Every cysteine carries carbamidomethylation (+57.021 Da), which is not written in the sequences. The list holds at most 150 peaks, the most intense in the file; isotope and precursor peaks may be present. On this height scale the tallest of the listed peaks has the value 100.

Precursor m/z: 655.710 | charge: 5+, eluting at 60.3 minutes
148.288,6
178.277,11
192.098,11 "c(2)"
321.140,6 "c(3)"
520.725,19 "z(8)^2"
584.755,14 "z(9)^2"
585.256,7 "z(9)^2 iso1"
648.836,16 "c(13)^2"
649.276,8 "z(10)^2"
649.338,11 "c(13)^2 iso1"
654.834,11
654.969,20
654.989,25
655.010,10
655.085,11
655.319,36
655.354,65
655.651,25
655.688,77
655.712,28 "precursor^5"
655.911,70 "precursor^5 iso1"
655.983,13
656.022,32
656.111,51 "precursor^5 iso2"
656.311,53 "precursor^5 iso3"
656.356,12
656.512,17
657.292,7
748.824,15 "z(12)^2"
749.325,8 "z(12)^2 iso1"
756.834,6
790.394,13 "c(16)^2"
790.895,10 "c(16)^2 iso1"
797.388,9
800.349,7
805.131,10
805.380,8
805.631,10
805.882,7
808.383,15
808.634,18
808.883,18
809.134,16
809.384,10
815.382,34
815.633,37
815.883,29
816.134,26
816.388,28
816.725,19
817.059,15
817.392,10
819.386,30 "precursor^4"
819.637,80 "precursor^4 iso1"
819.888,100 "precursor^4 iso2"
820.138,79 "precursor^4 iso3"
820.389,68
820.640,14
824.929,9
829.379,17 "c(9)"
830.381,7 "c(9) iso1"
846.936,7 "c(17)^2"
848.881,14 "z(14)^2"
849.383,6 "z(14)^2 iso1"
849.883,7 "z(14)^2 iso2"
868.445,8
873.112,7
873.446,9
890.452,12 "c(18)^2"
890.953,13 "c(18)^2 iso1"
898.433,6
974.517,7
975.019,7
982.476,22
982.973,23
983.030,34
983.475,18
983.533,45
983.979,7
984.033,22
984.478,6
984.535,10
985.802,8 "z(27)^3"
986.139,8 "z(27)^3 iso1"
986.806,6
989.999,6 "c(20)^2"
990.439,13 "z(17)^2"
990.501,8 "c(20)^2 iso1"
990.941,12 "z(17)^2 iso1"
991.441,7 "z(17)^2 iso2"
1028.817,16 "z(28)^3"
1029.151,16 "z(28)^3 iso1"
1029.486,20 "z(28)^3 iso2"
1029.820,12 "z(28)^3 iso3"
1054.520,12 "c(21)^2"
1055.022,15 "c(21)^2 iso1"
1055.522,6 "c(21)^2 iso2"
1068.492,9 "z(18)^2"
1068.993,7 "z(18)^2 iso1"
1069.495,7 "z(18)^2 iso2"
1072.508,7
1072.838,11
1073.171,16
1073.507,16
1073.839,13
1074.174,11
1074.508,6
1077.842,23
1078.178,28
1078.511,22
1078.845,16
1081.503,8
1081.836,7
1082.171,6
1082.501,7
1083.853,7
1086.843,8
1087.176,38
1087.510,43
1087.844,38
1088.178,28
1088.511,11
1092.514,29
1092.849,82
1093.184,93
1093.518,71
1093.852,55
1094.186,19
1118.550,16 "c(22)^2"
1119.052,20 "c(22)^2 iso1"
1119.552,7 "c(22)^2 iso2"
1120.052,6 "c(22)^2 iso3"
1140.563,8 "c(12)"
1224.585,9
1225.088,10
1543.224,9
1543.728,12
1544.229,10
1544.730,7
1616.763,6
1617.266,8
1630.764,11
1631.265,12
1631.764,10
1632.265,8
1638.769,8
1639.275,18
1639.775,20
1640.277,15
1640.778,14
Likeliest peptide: SSEAAHGATLPTRGPELSAQEQM[+15.9949]EGM[+15.9949]LCRK
Confidence: good
Modifications: oxidation on M23 and oxidation on M26; Molecular formula: C132H220N42O49S3; Calculated mass: 3273.5176 Da; Explained intensity: 33%; Bonds covered: 11 of 29; Organism: Mus musculus; Measured neutral mass: 3273.514 Da; Residues whose order the peaks leave open: A4-T9, L10-T12, G14-E16, A19-Q20, M23-K30

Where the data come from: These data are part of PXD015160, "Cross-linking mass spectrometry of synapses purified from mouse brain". The sample was taken from Mus musculus. Sample conditions: material: hippocampal synaptosomes; treatment: DSSO cross-linking. Protease for the digest: trypsin. The instrument was LTQ Orbitrap, and the fragmentation method was ETD.